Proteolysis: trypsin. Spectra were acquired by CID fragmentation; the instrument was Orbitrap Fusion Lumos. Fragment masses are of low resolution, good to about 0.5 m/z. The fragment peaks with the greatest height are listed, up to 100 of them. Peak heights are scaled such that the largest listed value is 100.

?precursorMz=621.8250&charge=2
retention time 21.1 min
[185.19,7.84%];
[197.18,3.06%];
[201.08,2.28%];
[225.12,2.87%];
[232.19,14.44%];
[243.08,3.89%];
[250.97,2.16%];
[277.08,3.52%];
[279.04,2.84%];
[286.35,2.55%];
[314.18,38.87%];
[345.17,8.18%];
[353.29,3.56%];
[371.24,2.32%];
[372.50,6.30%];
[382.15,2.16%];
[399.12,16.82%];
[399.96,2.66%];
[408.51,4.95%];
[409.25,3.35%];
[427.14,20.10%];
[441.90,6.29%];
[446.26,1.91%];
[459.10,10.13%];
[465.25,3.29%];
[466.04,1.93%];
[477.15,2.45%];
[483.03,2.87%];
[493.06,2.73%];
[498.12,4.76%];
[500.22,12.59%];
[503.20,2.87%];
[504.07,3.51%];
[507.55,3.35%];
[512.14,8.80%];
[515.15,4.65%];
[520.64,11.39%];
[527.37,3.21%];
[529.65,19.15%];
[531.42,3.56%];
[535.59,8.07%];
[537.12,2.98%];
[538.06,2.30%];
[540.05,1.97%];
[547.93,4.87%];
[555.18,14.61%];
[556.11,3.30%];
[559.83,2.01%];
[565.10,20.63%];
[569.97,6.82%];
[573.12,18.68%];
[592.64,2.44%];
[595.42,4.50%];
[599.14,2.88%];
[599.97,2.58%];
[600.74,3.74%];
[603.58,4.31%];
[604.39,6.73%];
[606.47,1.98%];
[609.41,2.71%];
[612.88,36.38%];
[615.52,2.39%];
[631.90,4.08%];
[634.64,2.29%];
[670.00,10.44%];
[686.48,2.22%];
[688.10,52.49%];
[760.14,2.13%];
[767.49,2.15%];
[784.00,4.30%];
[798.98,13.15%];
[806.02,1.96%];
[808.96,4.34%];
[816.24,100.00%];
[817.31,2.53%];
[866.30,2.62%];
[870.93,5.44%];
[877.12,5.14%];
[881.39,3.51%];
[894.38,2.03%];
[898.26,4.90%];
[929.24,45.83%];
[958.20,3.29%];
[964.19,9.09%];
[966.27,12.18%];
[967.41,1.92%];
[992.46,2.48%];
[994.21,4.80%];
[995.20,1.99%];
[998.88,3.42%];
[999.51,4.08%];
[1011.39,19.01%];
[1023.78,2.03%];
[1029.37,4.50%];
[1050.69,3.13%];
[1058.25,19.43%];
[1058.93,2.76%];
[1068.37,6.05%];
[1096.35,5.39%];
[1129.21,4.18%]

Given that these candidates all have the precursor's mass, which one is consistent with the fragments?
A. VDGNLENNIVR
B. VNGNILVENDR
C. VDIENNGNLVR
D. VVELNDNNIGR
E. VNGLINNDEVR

D. b and y ions with a match: 4 for A, 5 for B, 2 for C, 11 for D and 4 for E.

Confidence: 95%
Peak identities: y(2) (232.19), y(3) (345.17), y(4) (459.10), b(5)-H2O (537.12), b(5) (555.18), y(5) (573.12), precursor-H2O 2+ (612.88), b(6) or y(6)-H2O (670.00), y(6) (688.10), b(9) (1011.39), b(10) (1068.37)